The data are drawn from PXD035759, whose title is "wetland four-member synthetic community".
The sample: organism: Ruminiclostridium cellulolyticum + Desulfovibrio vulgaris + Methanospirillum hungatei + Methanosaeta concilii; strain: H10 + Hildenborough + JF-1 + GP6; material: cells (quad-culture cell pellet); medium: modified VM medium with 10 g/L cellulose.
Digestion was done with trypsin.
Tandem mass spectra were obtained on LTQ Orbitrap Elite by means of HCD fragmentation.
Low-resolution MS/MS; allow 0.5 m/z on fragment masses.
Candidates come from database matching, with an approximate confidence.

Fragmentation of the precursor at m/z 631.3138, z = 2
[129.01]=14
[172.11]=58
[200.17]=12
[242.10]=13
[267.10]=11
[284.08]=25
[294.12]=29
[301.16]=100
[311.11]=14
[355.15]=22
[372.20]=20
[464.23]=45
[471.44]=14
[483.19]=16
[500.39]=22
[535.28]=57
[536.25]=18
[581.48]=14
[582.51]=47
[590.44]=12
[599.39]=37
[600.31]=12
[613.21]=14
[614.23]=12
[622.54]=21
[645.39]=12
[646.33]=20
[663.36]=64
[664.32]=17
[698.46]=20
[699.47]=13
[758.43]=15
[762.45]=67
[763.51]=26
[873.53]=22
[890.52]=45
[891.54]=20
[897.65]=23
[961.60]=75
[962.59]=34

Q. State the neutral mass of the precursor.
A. 1260.613 Da, from (m/z − 1.00728) × 2.

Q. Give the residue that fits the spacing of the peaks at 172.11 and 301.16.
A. The peaks are 129.05 apart, matching glutamate (E) with residue mass 129.04.

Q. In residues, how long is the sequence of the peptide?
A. Number of residues: 12.

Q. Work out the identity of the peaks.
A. y(2) +M[Oxidation]K (294.12) | y(4) +GI (464.23) | y(5) +A (535.28) | y(6) +Q (663.36) | y(7) +V (762.45) | y(8) +Q (890.52) | y(9) +A (961.60) | b(2) +NG (172.11) | b(3) +E (301.16) | b(4) +A (372.20) | b(5) +Q (500.39) | b(6) +V (599.39) | y(6)-H2O (645.39) | y(6)-NH3 (646.33) | y(8)-NH3 (873.53) | b(3)-NH3 (284.08) | b(4)-NH3 (355.15) | b(5)-NH3 (483.19) | precursor-H2O²⁺ (622.54) | y(5) iso1 (536.25) | b(6) iso1 (600.31) | y(6) iso1 (664.32) | y(7) iso1 (763.51) | y(8) iso1 (891.54) | y(9) iso1 (962.59)

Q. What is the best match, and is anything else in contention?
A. NGEAQVQAGIM[Oxidation]K
Confidence: near certain, 99%